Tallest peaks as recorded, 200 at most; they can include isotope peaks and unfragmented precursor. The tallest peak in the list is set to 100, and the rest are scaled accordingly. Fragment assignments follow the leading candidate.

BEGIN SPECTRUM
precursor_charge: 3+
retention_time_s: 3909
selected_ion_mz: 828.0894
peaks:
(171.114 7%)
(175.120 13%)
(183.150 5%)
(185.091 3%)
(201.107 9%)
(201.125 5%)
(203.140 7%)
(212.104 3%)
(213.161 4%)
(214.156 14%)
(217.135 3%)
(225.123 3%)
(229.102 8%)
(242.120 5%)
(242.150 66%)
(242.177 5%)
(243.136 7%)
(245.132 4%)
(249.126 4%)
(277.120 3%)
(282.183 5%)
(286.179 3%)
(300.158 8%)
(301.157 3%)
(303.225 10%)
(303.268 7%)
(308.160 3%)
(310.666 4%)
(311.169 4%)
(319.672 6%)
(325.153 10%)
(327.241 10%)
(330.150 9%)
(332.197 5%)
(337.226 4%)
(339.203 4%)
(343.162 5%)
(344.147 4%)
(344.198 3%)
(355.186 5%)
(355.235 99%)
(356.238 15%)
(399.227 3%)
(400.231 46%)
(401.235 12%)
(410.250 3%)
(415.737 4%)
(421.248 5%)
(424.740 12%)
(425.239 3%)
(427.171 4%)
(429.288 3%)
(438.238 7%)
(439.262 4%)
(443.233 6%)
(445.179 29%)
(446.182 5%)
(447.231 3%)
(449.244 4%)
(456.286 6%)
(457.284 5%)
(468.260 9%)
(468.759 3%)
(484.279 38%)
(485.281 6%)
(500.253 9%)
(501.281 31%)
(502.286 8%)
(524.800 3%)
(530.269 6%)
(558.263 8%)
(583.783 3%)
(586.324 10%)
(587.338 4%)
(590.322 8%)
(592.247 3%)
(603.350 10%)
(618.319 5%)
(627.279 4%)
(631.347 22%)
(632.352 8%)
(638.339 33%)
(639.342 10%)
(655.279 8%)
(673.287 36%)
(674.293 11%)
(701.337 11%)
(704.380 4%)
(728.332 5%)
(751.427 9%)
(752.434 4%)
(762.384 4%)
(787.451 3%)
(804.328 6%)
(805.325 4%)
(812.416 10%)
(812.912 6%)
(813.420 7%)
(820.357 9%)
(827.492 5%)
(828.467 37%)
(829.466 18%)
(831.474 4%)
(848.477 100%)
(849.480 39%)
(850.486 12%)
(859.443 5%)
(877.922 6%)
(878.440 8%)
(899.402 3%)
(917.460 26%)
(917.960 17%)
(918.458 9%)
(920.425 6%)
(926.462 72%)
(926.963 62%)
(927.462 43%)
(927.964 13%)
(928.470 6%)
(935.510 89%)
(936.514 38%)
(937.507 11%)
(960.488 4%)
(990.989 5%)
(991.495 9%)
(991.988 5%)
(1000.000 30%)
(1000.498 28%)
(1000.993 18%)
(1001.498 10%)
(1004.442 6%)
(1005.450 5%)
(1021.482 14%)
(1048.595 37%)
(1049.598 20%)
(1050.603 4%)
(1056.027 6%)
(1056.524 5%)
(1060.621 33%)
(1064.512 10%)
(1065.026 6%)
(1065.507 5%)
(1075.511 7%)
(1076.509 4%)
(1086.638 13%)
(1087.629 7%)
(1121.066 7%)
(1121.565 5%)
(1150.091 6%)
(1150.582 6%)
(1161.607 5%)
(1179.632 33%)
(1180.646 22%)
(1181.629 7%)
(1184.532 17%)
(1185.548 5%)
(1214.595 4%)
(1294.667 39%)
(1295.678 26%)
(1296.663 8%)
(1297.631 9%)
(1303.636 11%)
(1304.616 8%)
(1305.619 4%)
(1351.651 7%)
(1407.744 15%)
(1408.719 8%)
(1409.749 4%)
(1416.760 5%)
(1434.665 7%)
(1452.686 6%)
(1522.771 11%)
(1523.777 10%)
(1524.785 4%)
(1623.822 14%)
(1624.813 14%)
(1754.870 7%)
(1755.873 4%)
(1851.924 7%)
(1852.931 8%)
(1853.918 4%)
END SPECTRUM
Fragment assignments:
mz,ion
171.11,internal GL
175.12,y1
185.09,internal SP
201.11,internal PM-CO
201.13,internal LS
214.16,a2
217.14,internal FP-CO
225.12,b2-NH3
229.10,internal PM
242.15,b2
243.14,internal LE
245.13,internal FP
249.13,internal EF-CO
277.12,internal EF
300.16,internal GLE
310.67,y5-H2O++
319.67,y5++
327.24,a3
330.15,internal PMT
337.23,b3-H2O
344.15,internal DLD
355.24,b3
356.24,b3 M+1
400.23,y3
401.24,y3 M+1
415.74,y7-H2O++
424.74,y7++
425.24,y7++ M+1
445.18,internal PMTD
446.18,internal PMTD M+1
456.29,a4
468.26,y8++
468.76,y8++ M+1
484.28,b4
485.28,b4 M+1
501.28,y4
502.29,y4 M+1
524.80,y9++
558.26,internal PMTDL
590.32,y10++
603.35,a5
631.35,b5
632.35,b5 M+1
638.34,y5
639.34,y5 M+1
673.29,internal PMTDLD
674.29,internal PMTDLD M+1
704.38,y12++
751.43,y6
752.43,y6 M+1
812.42,y14++
812.91,y14++ M+1
813.42,y14++ M+2
848.48,y7
849.48,y7 M+1
850.49,y7 M+2
859.44,b7
877.92,y15++
917.46,y16-H2O++
917.96,y16-H2O++ M+1
918.46,y16-H2O++ M+2
926.46,y16++
926.96,y16++ M+1
927.46,y16++ M+2
927.96,y16++ M+3
935.51,y8
936.51,y8 M+1
960.49,b8
990.99,y17-H2O++
991.50,b17++
991.99,b17++ M+1
1000.00,y17++
1000.50,y17++ M+1
1000.99,y17++ M+2
1001.50,y17++ M+3
1048.60,y9
1049.60,y9 M+1
1050.60,y9 M+2
1064.51,y18++
1075.51,b9
1076.51,b9 M+1
1121.07,y19++
1121.57,y19++ M+1
1161.61,y10-H2O
1179.63,y10
1294.67,y11
1295.68,y11 M+1
1303.64,b11
1407.74,y12
1434.67,b12
1522.77,y13
1523.78,y13 M+1
1524.79,y13 M+2
1623.82,y14
1624.81,y14 M+1
1754.87,y15
1755.87,y15 M+1
1851.92,y16
1852.93,y16 M+1
Interpretation: K[+56.0262]GLEFPMTDLDMLSPIHTPQR (prob. 80%) / [+56.0262]-KGLEFPMTDLDMLSPIHTPQR (prob. 10%)
The doubt is over which residue is modified.

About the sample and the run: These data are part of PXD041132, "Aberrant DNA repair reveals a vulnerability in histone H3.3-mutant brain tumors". Source species: Homo sapiens. The sample: strain: U2OS; material: cells (histone gel bands from total extract). Digestion enzyme: trypsin. Acquisition details: instrument Q Exactive HF, fragmentation HCD.